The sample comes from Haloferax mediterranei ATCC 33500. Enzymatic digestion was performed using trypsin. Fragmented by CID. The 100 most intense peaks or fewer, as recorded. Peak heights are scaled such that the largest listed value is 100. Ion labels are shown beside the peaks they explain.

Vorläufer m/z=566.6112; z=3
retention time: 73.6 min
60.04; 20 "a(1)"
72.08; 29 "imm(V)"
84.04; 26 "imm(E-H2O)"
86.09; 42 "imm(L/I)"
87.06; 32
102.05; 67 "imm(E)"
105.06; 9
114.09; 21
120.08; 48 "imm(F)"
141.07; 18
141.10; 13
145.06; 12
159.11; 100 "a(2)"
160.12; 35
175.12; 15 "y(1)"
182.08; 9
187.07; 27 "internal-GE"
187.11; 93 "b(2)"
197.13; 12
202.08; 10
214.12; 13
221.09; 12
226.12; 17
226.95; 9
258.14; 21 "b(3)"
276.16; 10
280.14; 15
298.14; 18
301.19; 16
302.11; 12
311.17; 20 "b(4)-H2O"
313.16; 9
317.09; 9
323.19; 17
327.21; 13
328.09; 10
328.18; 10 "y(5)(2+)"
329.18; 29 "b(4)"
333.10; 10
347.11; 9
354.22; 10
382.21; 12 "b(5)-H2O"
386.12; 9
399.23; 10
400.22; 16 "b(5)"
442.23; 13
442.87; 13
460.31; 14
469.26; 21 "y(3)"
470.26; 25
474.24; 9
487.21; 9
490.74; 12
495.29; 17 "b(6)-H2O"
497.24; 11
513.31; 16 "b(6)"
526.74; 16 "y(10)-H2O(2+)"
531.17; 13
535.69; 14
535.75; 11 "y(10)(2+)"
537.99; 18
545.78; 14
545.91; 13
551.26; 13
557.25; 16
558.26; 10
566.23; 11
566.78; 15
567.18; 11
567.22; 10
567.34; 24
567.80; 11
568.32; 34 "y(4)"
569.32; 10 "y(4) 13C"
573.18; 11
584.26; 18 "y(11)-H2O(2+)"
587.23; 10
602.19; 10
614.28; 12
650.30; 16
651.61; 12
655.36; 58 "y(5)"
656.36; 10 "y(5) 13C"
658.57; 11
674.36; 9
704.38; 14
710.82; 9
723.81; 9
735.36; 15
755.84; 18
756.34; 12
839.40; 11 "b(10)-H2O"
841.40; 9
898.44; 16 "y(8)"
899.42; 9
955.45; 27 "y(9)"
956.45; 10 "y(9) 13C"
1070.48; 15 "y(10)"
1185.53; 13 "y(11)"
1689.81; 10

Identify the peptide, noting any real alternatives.
#1 SVAAAIDDGGGESVFFR, almost certain, 99%

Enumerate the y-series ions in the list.
y1, y3, y4, y5, y8, y9, y10 and y11.